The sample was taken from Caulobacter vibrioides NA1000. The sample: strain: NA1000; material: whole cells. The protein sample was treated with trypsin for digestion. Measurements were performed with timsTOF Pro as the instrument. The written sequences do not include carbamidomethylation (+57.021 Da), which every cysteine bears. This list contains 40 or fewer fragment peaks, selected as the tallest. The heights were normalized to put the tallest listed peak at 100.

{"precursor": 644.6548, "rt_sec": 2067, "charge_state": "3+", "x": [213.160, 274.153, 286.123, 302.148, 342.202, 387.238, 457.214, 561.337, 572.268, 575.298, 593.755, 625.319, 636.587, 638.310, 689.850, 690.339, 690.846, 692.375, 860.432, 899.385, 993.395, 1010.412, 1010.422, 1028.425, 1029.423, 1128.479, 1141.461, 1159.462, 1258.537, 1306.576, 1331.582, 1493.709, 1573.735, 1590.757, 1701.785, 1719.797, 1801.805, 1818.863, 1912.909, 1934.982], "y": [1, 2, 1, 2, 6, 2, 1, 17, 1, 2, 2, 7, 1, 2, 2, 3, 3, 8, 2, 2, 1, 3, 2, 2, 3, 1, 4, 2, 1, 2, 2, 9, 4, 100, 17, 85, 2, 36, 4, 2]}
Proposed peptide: IVEPDETARNDMPGFIK, confident
Modifications: none
Elemental formula: C84H134N22O28S
Precursor mass error: -1.7 ppm
Intensity explained: 85%
Source protein: Bifunctional protein PutA (putA, A0A0H3C5Q1)
Location: 128-144
Protein's organism: Caulobacter vibrioides
Order not fixed by the main ion series: T7-D11, P13-K17
Ion assignments: 213.160 [b2], 286.123 [int(MPG)], 302.148 [int(PGF)], 342.202 [b3], 457.214 [int(ARND)], 561.337 [y5], 625.319 [y11 2+], 689.850 [y12 2+], 692.375 [y6], 1493.709 [y13], 1573.735 [y14-NH3], 1590.757 [y14], 1701.785 [y15-H2O], 1719.797 [y15], 1818.863 [y16]